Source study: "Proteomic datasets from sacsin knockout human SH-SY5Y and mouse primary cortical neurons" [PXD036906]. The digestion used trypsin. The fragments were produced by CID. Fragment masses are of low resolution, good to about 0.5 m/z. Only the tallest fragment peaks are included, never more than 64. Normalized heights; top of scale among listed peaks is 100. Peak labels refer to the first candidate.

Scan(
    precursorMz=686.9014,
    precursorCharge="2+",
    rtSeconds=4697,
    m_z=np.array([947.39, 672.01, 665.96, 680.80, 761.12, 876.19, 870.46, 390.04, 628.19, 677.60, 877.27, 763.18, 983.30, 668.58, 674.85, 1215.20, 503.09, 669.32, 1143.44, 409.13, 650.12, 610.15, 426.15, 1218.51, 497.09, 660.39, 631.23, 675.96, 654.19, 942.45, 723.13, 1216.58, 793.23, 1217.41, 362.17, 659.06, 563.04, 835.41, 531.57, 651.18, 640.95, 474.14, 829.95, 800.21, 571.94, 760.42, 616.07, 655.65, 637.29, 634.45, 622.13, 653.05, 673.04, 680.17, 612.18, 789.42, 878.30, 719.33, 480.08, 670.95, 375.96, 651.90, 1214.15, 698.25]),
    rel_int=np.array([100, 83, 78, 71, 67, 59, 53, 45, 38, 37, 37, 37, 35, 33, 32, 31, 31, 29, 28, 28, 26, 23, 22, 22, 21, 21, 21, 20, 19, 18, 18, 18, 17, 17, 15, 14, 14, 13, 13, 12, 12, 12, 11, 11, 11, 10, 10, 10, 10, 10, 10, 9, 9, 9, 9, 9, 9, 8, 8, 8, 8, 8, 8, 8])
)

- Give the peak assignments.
  - y4, 426.15
- y5 +A, 497.09
- y6 +L, 610.15
- y7 +L, 723.13
- y8 +F, 870.46
- y9 +L, 983.30
- b1 +(+229.16)-C(+57.02), 390.04
- b2 +L, 503.09
- b3 +F, 650.12
- b4 +L, 763.18
- b5 +L, 876.19
- b6 +A, 947.39
- y4-NH3, 409.13
- y5-NH3, 480.08
- a3, 622.13
- a1 or y7²⁺, 362.17
- precursor-H2O²⁺, 677.60
- b3 iso1, 651.18
- b5 iso1, 877.27

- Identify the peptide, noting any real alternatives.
  (+229.16)-C(+57.02)LFLLAPGPR, probability 99%